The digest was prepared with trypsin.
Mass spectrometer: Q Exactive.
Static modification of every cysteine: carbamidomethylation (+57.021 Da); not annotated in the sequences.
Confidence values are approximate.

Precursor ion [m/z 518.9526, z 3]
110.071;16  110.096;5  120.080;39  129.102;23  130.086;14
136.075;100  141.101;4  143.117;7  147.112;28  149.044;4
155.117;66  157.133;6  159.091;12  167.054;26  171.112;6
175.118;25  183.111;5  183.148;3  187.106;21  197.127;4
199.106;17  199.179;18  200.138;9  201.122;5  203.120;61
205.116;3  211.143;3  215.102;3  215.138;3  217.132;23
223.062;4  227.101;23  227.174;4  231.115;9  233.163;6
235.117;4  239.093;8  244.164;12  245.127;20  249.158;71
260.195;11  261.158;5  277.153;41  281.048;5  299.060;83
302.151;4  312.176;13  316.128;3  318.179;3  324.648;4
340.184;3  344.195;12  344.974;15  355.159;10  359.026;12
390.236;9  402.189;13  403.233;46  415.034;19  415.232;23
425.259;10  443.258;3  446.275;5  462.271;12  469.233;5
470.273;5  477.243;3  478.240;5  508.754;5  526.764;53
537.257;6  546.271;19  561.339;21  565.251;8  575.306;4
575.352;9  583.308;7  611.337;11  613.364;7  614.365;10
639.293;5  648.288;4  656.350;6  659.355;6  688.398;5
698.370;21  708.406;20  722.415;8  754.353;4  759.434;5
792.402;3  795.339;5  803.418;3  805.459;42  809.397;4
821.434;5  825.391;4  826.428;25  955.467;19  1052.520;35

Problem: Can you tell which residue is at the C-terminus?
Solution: That is arginine (R).

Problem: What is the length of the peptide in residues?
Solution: 12 amino acid residues.

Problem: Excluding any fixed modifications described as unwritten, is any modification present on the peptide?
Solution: None.

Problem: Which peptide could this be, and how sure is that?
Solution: LYLLPEQSWIHR
P(correct): 0.99
Other candidates: none

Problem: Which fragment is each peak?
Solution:
m/z 110.071: immonium H
m/z 136.075: immonium Y
m/z 159.091: immonium W
m/z 175.118: y1
m/z 249.158: a2
m/z 277.153: b2
m/z 312.176: y2
m/z 340.184: internal-LPE
m/z 355.159: internal-PEQ
m/z 390.236: b3
m/z 425.259: y3
m/z 469.233: y7-H2O 2+
m/z 478.240: y7 2+
m/z 526.764: y8 2+
m/z 583.308: y9 2+
m/z 611.337: y4
m/z 698.370: y5
m/z 809.397: y6-NH3
m/z 826.428: y6
m/z 955.467: y7
m/z 1052.520: y8

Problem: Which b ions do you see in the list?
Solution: b2 and b3.

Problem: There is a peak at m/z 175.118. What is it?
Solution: m/z 175.118 is due to y1, that is, the last residue (R), charge 1+.

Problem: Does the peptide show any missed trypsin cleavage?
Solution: Missed sites: 0.